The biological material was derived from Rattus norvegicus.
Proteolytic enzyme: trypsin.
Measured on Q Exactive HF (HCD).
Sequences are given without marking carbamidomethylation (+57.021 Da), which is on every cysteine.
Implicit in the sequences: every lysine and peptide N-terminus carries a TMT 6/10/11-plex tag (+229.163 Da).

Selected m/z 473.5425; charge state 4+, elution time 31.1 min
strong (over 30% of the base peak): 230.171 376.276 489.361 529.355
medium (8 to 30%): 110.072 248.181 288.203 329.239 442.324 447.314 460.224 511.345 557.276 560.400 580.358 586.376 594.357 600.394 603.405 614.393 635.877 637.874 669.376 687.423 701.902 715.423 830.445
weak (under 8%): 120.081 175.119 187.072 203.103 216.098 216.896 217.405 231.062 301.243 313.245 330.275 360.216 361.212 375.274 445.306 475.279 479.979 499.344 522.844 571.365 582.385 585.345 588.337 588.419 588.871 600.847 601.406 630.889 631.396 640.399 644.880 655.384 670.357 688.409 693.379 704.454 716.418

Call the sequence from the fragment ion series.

With m/z 473.5425 and charge 4+, the precursor has a neutral mass of 1890.141 Da.

y series read C-terminus first; origin at water plus a proton (19.018):
y1 376.276: +357.258 = K(+229.16)
y2 489.361: +113.085 = L/I
y3 603.405: +114.044 = N
y4 704.454: +101.049 = T
Gap between the last y ion and the whole peptide (MH+): 1186.69 = a stretch that the mass alone does not identify

b series, N-terminal end first, starting from the mass of a proton (1.007):
b1 329.239: +328.232 = V with the terminal +229.16
b2 442.324: +113.085 = L/I
b3 529.355: +87.031 = S
b4 600.394: +71.039 = A
b5 715.423: +115.029 = D
b6 830.445: +115.022 = D

Across the two ladders, b 830.445 to the complement of y 704.454: 357.26 = K(+229.16)

The peptide that matches is VLSADDKTNIK, with a calculated mass of 1890.139 Da. Telling L from I takes more than these masses.

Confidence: high, 99%
Peaks accounted for: 376.276 y_1, 489.361 y_2, 603.405 y_3, 704.454 y_4, 588.871 y_6 2+, 329.239 b_1, 442.324 b_2, 529.355 b_3, 600.394 b_4, 715.423 b_5, 830.445 b_6, 594.357 b_7 2+, 644.880 b_8 2+, 701.902 b_9 2+, 586.376 y_3-NH3, 687.423 y_4-NH3, 522.844 y_5-NH3 2+, 580.358 y_6-NH3 2+, 637.874 y_7-NH3 2+, 716.418 y_9-H2O 2+, 511.345 b_3-H2O, 582.385 b_4-H2O, 635.877 b_8-H2O 2+, 301.243 a_1, 187.072 internal AD, 216.098 internal TN, 231.062 internal DD, 230.171 whole tag